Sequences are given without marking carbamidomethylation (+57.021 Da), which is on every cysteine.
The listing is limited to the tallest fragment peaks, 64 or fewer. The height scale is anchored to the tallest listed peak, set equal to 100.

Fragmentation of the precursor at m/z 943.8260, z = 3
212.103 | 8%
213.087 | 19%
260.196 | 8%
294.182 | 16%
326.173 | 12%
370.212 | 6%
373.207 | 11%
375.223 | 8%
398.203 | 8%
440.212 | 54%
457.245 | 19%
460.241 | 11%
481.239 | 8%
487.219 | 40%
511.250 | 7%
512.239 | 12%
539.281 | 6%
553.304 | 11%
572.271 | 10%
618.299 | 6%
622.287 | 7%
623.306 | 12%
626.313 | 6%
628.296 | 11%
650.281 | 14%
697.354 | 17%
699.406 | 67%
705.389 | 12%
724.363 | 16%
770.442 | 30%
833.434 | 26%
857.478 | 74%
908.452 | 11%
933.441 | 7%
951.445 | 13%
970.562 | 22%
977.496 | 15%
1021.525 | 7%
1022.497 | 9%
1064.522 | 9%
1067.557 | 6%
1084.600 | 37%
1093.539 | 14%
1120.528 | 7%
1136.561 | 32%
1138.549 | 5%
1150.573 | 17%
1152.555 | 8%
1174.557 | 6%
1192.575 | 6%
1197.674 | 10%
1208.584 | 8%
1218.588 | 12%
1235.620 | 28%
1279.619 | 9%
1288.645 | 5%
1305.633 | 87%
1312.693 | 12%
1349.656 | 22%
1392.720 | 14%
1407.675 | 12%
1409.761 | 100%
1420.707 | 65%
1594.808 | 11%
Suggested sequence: GKPDLDAPNLDVNAPDLNLSAPNLDIK (almost certain)
Chemical formula: C123H201N33O43
Calculated monoisotopic mass: 2828.4556 Da
Intensity explained: 59%
Bonds covered: 18 of 26
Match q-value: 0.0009
Organism: Danio rerio
Measured neutral mass: 2828.456 Da
Annotated peaks:
212.10  PN internal
213.09  PD internal
260.20  y2
326.17  PDL internal
375.22  y3
398.20  b4
440.21  PNLD internal
539.28  PNLDV internal
626.31  b6
697.35  b7
699.41  y6
705.39  y13(2+)
770.44  y7
857.48  y8
908.45  b9
970.56  y9
1021.53  b10
1067.56  y10-NH3
1084.60  y10
1136.56  b11
1197.67  y11
1218.59  b12-NH3
1235.62  b12
1312.69  y12
1349.66  b13
1392.72  y13-NH3
1409.76  y13
1420.71  b14

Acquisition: The sample was prepared from Danio rerio. Sample details: material: regenerating mandible tissue. Proteolysis was carried out with trypsin. MS used: Q Exactive HF. Processing: isotope clusters collapsed and converted to charge 1; other peaks left as measured.